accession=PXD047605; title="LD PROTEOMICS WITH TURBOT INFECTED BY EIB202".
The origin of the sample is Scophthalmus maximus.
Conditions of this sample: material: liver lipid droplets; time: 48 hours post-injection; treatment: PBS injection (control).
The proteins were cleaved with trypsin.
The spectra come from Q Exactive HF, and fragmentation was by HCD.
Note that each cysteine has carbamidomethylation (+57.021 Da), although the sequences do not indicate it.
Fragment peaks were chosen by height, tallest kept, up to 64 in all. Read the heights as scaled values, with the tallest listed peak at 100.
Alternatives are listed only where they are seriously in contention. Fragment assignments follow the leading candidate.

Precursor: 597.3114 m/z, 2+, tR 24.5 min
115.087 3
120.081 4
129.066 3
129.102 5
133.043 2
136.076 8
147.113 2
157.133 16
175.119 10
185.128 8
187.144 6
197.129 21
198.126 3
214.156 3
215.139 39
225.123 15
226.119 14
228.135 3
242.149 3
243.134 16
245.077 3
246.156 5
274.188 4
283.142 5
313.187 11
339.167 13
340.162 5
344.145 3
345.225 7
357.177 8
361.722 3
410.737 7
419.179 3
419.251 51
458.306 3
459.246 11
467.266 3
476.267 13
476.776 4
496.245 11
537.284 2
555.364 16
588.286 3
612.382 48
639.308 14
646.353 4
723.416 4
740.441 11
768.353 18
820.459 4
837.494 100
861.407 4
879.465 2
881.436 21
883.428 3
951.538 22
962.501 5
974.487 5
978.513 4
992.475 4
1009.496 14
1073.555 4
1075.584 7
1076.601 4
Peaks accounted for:
* 881.44 = y7
* 768.35 = y6
* 157.13 = a2
* 1009.50 = y8
* 639.31 = y5
* 496.25 = y8-H2O²⁺
* 313.19 = b3
* 175.12 = y1
* 136.08 = immonium Y
* 185.13 = b2
* 246.16 = y2
* 992.48 = y8-NH3
Candidate peptides:
#1 AIQLEYTEAR, probability 99%
Modified residues: none
Theoretical neutral mass: 1192.6088 Da
Share of listed intensity explained: 21%
Bonds covered: 6 of 9
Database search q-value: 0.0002
From protein: 26S proteasome non-ATPase regulatory subunit 3 (psmd3, A0A8D3D1R1)
Protein positions: 300-309
Taxon: Scophthalmus maximus
Observed mass: 1192.608 Da
Probable second peptide in the scan: EINPQGPIAVR (2+, m/z 597.34): b2 243.13, y2 274.19, y3 345.23, b3 357.18, y4 458.31, y5 555.36, y6 612.38, y7 740.44, y8 837.49, y9 951.54